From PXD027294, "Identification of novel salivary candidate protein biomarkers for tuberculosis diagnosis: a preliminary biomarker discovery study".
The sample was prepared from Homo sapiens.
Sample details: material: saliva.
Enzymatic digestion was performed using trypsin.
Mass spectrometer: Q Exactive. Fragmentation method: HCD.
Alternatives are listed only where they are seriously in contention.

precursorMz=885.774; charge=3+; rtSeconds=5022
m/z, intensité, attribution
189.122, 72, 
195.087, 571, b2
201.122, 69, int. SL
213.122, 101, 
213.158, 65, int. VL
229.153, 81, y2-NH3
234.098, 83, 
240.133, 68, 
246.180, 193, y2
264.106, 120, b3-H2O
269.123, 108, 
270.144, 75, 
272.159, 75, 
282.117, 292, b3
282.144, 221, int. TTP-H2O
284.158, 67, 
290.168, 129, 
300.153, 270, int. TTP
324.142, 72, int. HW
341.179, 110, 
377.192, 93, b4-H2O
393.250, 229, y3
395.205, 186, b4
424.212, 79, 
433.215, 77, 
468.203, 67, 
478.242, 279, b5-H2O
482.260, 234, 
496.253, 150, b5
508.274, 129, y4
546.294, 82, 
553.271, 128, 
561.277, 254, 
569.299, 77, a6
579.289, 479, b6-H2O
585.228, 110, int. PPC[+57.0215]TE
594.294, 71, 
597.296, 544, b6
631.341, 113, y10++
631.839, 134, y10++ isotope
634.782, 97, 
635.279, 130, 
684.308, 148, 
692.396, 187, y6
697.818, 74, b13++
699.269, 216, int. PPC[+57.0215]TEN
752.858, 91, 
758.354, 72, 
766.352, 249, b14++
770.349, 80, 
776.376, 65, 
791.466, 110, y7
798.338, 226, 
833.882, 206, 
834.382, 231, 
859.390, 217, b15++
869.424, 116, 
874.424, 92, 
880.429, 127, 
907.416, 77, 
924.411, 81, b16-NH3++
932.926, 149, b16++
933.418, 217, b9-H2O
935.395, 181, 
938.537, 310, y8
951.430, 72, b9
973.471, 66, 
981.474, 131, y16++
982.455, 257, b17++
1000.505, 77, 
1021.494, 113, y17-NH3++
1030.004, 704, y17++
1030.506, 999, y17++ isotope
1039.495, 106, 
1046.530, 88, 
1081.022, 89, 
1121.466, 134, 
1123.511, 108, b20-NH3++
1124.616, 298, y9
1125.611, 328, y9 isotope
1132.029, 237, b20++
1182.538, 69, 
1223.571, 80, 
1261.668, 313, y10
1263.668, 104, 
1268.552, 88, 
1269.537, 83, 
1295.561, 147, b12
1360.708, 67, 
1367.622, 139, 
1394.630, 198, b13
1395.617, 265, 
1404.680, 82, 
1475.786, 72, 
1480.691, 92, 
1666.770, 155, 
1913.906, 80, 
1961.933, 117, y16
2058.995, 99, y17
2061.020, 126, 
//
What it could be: {"HGSLTTPPC[+57.0215]TENVHWFVLADFVK": 0.99}
Mods: carbamidomethylation on C9
Cleavages seen: 16 of 22
Precursor neutral mass: 2654.300 Da